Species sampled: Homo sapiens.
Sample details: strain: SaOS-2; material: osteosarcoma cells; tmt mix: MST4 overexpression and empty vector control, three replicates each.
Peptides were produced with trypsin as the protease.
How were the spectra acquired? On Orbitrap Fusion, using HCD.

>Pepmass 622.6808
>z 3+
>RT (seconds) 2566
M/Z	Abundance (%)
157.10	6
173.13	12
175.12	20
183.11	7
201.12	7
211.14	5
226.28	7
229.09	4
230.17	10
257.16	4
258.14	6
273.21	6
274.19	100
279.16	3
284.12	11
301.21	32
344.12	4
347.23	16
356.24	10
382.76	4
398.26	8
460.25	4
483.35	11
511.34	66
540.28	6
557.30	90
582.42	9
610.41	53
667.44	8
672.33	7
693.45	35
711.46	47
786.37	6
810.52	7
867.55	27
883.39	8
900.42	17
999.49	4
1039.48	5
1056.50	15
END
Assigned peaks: 175.12 -> y1 +R, 274.19 -> y2 +V, 460.25 -> y4 +AD, 557.30 -> y5 +P, 279.16 -> y5^2, 672.33 -> y6 +D, 786.37 -> y7 +N, 900.42 -> y8 +N, 999.49 -> y9 +V, 1056.50 -> y10 +G, 301.21 -> b1 +[TMT6plex]-A, 398.26 -> b2 +P, 511.34 -> b3 +I, 610.41 -> b4 +V, 711.46 -> b5 +T, 810.52 -> b6 +V, 867.55 -> b7 +G, 257.16 -> y2-NH3, 540.28 -> y5-NH3, 883.39 -> y8-NH3, 1039.48 -> y10-NH3, 693.45 -> b5-H2O, 273.21 -> a1, 483.35 -> a3, 582.42 -> a4, 157.10 -> internal VG, 173.13 -> internal VT-CO, 183.11 -> internal VT-H2O, 201.12 -> internal VT, 211.14 -> internal PI, 229.09 -> internal NN, 258.14 -> internal TVG, 284.12 -> internal DPA, 344.12 -> internal NND, 230.17 -> cleaved tag
Suggested sequence: [TMT6plex]-APIVTVGVNNDPADVR, probability 0.99
Modified residues: a TMT 6/10/11-plex tag on the N-terminus; Error: -0.2 ppm; Intensity explained: 94%; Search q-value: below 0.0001; From protein: Condensin complex subunit 3 (NCAPG, Q9BPX3); Position in protein: 471-486; Precursor neutral mass: 1865.021 Da